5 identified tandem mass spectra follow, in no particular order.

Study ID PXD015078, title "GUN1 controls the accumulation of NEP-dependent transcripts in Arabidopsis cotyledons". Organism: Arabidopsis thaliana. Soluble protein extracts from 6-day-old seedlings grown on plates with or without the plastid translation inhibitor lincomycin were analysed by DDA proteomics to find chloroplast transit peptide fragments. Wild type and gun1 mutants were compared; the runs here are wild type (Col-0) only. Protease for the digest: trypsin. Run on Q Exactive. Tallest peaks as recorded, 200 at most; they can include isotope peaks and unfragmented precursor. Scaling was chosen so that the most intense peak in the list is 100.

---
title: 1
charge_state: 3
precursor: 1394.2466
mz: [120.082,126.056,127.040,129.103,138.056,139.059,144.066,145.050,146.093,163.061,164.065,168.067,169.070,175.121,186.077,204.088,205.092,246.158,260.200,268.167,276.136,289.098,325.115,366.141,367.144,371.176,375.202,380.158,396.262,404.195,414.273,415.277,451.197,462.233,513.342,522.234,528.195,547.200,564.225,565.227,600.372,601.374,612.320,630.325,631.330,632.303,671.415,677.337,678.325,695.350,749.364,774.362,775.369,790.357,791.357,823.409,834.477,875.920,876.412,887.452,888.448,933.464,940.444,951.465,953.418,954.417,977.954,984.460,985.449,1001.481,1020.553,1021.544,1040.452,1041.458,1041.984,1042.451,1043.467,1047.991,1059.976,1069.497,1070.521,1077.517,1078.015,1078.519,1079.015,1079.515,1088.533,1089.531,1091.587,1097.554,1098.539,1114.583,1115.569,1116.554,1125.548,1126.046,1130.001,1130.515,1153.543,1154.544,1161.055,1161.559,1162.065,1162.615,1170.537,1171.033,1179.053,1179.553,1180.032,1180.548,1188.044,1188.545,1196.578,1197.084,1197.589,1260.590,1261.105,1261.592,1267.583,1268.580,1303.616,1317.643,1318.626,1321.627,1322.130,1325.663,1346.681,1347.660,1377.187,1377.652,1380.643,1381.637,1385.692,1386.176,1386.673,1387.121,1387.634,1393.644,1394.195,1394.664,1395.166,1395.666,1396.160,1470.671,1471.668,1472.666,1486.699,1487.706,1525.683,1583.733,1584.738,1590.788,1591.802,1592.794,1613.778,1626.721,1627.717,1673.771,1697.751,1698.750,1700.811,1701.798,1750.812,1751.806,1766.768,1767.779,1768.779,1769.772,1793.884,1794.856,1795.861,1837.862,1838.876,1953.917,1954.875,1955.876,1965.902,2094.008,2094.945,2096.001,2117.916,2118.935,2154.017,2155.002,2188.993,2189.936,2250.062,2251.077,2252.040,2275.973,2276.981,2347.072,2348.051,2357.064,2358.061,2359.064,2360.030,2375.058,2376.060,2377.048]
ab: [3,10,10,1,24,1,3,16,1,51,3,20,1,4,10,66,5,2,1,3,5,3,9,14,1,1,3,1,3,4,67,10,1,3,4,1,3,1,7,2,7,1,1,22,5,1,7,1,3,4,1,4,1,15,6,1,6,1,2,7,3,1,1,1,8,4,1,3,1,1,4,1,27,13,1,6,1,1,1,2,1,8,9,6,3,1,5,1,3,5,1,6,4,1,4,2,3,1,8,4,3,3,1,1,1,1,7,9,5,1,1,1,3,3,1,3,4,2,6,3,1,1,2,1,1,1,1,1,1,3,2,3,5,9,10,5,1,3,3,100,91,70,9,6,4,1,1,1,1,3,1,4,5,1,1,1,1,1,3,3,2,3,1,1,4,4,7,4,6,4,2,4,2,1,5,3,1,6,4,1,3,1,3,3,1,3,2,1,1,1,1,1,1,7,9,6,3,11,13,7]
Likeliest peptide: FQQC(cam)PLLN(HexNAc2Hex10)ISYC(cam)PASEAR
Confidence in the match: 0.90
Share of listed intensity explained: 33%
Stretches of unproven order: F1-Q2, P5-L6, P13-A14
Identified fragments: 175.121: y1 +R, 246.158: y2 +A, 375.202: y3 +E, 462.233: y4 +S, 630.325: y6 +PA, 790.357: y7 +C(cam), 953.418: y8 +Y, 1040.452: y9 +S, 1153.543: y10 +I, 1267.583: y11 +N, 1590.788: y14 +PLL, 1750.812: y15 +C(cam), 276.136: b2 +FQ, 404.195: b3 +Q, 564.225: b4 +C(cam), 774.362: b6 +PL, 887.452: b7 +L, 1114.583: b9 +NI, 984.460: b8-NH3, 1097.554: b9-NH3, 1346.681: b11-H2O, 138.056: HexNAc fragment oxonium, 144.066: HexNAc fragment oxonium, 168.067: HexNAc-2H2O oxonium, 186.077: HexNAc-H2O oxonium, 204.088: HexNAc oxonium, 366.141: HexHexNAc oxonium, 528.195: Hex2HexNAc oxonium, 1077.517: Y0++, 1179.053: Y1++, 2154.017: Y0, 289.098: internal-QC(cam), 371.176: internal-C(cam)PL, 120.082: F immonium, 139.059: HexNAc fragment oxonium 13C, 169.070: HexNAc-2H2O oxonium 13C, 205.092: HexNAc oxonium 13C, 367.144: HexHexNAc oxonium 13C, 565.227: b4 13C, 631.330: y6 13C, 775.369: b6 13C, 791.357: y7 13C, 888.448: b7 13C, 954.417: y8 13C, 1041.458: y9 13C, 1078.015: Y0++ 13C, 1078.519: Y0++ 13C2, 1079.015: Y0++ 13C3, 1154.544: y10 13C, 1179.553: Y1++ 13C, 1268.580: y11 13C, 1591.802: y14 13C, 1592.794: y14 13C2, 1751.806: y15 13C

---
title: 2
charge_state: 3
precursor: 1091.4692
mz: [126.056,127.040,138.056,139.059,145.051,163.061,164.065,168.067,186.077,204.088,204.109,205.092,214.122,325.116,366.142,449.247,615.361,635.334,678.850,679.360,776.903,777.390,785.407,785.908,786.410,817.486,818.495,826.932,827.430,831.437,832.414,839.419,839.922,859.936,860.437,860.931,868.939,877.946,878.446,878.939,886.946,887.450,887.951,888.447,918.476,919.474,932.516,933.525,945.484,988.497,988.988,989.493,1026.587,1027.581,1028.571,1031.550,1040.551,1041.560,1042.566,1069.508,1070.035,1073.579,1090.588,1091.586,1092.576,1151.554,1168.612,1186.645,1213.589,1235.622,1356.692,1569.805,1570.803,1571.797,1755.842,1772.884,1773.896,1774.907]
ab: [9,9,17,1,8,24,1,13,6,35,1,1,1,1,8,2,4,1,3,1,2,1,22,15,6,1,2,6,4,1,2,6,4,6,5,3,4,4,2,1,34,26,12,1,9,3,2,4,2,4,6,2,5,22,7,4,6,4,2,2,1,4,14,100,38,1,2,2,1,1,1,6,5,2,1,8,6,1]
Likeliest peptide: N(HexNAc2Hex8)VSTHISTDNVNIR
Confidence in the match: 0.90
Share of listed intensity explained: 43%
Stretches of unproven order: N1-V2, T8-D9, N10-R14
Identified fragments: 615.361: y5, 831.437: y7 +TD, 918.476: y8 +S, 1031.550: y9 +I, 1168.612: y10 +H, 635.334: y11++ +T, 1356.692: y12 +S, 678.850: y12++, 214.122: b2 +NV, 138.056: HexNAc fragment oxonium, 168.067: HexNAc-2H2O oxonium, 186.077: HexNAc-H2O oxonium, 204.088: HexNAc oxonium, 366.142: HexHexNAc oxonium, 785.407: Y0++, 886.946: Y1++, 1569.805: Y0, 1772.884: Y1, 139.059: HexNAc fragment oxonium 13C, 205.092: HexNAc oxonium 13C, 785.908: Y0++ 13C, 786.410: Y0++ 13C2, 887.450: Y1++ 13C, 887.951: Y1++ 13C2, 888.447: Y1++ 13C3, 919.474: y8 13C, 1570.803: Y0 13C, 1571.797: Y0 13C2, 1773.896: Y1 13C, 1774.907: Y1 13C2

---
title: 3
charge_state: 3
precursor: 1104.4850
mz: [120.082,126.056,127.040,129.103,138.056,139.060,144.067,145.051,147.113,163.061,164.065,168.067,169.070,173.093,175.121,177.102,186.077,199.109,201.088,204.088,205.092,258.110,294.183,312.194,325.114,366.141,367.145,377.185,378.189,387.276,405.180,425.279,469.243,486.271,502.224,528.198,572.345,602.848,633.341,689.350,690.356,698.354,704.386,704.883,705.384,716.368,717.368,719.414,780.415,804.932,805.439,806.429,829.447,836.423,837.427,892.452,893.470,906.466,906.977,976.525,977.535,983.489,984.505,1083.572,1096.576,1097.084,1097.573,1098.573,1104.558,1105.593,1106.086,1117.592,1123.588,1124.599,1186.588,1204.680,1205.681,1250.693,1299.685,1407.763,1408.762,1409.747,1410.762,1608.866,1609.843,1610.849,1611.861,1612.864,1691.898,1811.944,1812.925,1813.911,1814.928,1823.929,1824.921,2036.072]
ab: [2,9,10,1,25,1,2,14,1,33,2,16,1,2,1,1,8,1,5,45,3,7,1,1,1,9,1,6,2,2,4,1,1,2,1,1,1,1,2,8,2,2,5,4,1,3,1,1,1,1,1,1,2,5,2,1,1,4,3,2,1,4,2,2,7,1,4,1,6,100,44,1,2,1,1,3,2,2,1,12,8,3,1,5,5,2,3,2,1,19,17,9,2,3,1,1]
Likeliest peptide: AEGFPTILFFPAGN(HexNAc2Hex8)K
Confidence in the match: 0.90
Share of listed intensity explained: 36%
Stretches of unproven order: A1-E2, P5-I7, P11-N14
Identified fragments: 147.113: y1 +K, 486.271: y5, 633.341: y6 +F, 780.415: y7 +F, 1204.680: y11, 602.848: y11++, 201.088: b2 +AE, 258.110: b3 +G, 405.180: b4 +F, 716.368: b7 +PTI, 829.447: b8 +L, 976.525: b9 +F, 1123.588: b10 +F, 129.103: y1-H2O, 469.243: y5-NH3, 698.354: b7-H2O, 173.093: a2, 377.185: a4, 138.056: HexNAc fragment oxonium, 144.067: HexNAc fragment oxonium, 168.067: HexNAc-2H2O oxonium, 186.077: HexNAc-H2O oxonium, 204.088: HexNAc oxonium, 366.141: HexHexNAc oxonium, 528.198: Hex2HexNAc oxonium, 804.932: Y0++, 906.466: Y1++, 1608.866: Y0, 1811.944: Y1, 199.109: internal-PT, 294.183: internal-PTI-H2O, 312.194: internal-PTI, 425.279: internal-PTIL, 572.345: internal-PTILF, 719.414: internal-PTILFF, 120.082: F immonium, 139.060: HexNAc fragment oxonium 13C, 169.070: HexNAc-2H2O oxonium 13C, 205.092: HexNAc oxonium 13C, 367.145: HexHexNAc oxonium 13C, 378.189: a4 13C, 717.368: b7 13C, 805.439: Y0++ 13C, 977.535: b9 13C, 1124.599: b10 13C, 1205.681: y11 13C

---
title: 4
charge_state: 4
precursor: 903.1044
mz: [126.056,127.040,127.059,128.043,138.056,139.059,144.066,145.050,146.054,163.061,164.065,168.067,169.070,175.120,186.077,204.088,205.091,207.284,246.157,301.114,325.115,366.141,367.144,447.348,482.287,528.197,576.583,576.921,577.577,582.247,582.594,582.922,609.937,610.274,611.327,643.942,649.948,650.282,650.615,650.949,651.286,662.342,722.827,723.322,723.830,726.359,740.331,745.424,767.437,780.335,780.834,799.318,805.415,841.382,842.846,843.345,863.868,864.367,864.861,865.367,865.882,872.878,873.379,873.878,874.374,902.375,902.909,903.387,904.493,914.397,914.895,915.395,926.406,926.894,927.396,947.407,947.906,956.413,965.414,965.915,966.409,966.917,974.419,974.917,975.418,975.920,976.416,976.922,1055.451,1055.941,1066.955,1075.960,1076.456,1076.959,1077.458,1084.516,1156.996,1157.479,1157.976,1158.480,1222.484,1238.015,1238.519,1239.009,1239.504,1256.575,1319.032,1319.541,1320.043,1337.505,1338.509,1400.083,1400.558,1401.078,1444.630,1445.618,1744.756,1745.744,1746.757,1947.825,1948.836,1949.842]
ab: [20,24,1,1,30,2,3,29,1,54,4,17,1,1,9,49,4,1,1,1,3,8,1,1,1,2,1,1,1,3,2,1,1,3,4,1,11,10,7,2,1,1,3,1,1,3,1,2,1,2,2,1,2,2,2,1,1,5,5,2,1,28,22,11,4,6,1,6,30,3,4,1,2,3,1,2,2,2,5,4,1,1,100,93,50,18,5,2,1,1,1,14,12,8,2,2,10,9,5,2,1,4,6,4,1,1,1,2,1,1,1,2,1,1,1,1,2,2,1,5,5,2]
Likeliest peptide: AN(HexNAc2Hex9)DSTGDKDDDEHVAR
Confidence in the match: 0.90
Share of listed intensity explained: 67%
Stretches of unproven order: A1-N2, S4-D7, H13-V14
Identified fragments: 175.120: y1 +R, 246.157: y2 +A, 482.287: y4 +HV, 611.327: y5 +E, 726.359: y6 +D, 841.382: y7 +D, 956.413: y8 +D, 1084.516: y9 +K, 722.827: y13++, 780.335: y14++ +D, 138.056: HexNAc fragment oxonium, 144.066: HexNAc fragment oxonium, 168.067: HexNAc-2H2O oxonium, 186.077: HexNAc-H2O oxonium, 204.088: HexNAc oxonium, 366.141: HexHexNAc oxonium, 528.197: Hex2HexNAc oxonium, 582.247: Y0+++, 649.948: Y1+++, 872.878: Y0++, 974.419: Y1++, 1075.960: Y2++, 1156.996: Y3++, 1238.015: Y4++, 1744.756: Y0, 1947.825: Y1, 139.059: HexNAc fragment oxonium 13C, 169.070: HexNAc-2H2O oxonium 13C, 205.091: HexNAc oxonium 13C, 367.144: HexHexNAc oxonium 13C, 650.282: Y1+++ 13C, 650.615: Y1+++ 13C2, 650.949: Y1+++ 13C3, 723.322: y13++ 13C, 723.830: y13++ 13C2, 780.834: y14++ 13C, 873.379: Y0++ 13C, 873.878: Y0++ 13C2, 874.374: Y0++ 13C3, 974.917: Y1++ 13C, 975.418: Y1++ 13C2, 975.920: Y1++ 13C3, 1076.456: Y2++ 13C, 1076.959: Y2++ 13C2, 1077.458: Y2++ 13C3, 1238.519: Y4++ 13C, 1948.836: Y1 13C, 1949.842: Y1 13C2

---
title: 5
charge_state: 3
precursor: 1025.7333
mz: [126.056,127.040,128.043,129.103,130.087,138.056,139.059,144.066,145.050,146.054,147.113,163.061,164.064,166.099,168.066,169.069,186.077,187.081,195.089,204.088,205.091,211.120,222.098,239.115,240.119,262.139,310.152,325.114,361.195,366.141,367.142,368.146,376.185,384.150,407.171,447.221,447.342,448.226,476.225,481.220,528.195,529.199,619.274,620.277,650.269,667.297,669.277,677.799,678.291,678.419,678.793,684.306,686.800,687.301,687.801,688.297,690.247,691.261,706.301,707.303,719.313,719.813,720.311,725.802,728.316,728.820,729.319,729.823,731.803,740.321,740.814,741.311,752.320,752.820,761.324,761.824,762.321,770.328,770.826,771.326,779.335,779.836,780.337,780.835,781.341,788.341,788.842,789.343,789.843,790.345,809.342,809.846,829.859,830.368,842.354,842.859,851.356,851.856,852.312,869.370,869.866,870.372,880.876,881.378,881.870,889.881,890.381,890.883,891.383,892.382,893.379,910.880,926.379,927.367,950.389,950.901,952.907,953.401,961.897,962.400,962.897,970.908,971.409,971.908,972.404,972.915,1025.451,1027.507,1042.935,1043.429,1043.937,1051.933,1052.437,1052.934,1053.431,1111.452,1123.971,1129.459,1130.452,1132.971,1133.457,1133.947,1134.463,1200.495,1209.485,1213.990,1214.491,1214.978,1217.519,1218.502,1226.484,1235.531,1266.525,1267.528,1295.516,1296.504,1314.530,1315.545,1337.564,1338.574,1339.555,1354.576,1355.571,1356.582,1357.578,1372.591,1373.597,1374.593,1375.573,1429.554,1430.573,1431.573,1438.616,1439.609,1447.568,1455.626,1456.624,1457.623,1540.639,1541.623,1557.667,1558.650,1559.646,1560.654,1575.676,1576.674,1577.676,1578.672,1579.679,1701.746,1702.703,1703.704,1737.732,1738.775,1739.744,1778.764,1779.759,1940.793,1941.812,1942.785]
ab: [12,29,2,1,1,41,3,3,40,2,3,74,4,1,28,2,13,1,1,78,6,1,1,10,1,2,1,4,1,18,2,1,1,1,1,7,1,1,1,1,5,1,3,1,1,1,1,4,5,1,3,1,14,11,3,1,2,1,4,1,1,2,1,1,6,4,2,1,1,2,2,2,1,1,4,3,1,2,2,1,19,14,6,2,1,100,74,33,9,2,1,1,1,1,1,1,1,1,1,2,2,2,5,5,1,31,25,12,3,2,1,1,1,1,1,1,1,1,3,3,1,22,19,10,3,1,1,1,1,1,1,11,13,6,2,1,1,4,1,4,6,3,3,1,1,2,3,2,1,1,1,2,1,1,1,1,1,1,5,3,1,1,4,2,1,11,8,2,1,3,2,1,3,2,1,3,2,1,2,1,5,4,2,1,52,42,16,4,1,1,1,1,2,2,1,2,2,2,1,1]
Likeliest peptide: HTAGN(HexNAc2Hex8)WSGDANDK
Confidence in the match: 0.90
Share of listed intensity explained: 66%
Stretches of unproven order: G4-W6, G8-D9
Identified fragments: 147.113: y1 +K, 262.139: y2 +D, 376.185: y3 +N, 447.221: y4 +A, 619.274: y6 +GD, 706.301: y7 +S, 1235.531: y12, 239.115: b2 +HT, 310.152: b3 +A, 129.103: y1-H2O, 130.087: y1-NH3, 138.056: HexNAc fragment oxonium, 144.066: HexNAc fragment oxonium, 168.066: HexNAc-2H2O oxonium, 186.077: HexNAc-H2O oxonium, 204.088: HexNAc oxonium, 366.141: HexHexNAc oxonium, 528.195: Hex2HexNAc oxonium, 686.800: Y0++, 788.341: Y1++, 889.881: Y2++, 970.908: Y3++, 1051.933: Y4++, 1132.971: Y5++, 1372.591: Y0, 1575.676: Y1, 1778.764: Y2, 1940.793: Y3, 139.059: HexNAc fragment oxonium 13C, 169.069: HexNAc-2H2O oxonium 13C, 187.081: HexNAc-H2O oxonium 13C, 205.091: HexNAc oxonium 13C, 240.119: b2 13C, 367.142: HexHexNAc oxonium 13C, 368.146: HexHexNAc oxonium 13C2, 448.226: y4 13C, 529.199: Hex2HexNAc oxonium 13C, 620.277: y6 13C, 687.301: Y0++ 13C, 687.801: Y0++ 13C2, 688.297: Y0++ 13C3, 707.303: y7 13C, 788.842: Y1++ 13C, 789.343: Y1++ 13C2, 789.843: Y1++ 13C3, 890.381: Y2++ 13C, 890.883: Y2++ 13C2, 891.383: Y2++ 13C3, 971.409: Y3++ 13C, 971.908: Y3++ 13C2, 972.404: Y3++ 13C3, 1052.437: Y4++ 13C, 1052.934: Y4++ 13C2, 1053.431: Y4++ 13C3, 1373.597: Y0 13C, 1374.593: Y0 13C2, 1576.674: Y1 13C, 1577.676: Y1 13C2, 1578.672: Y1 13C3, 1779.759: Y2 13C, 1941.812: Y3 13C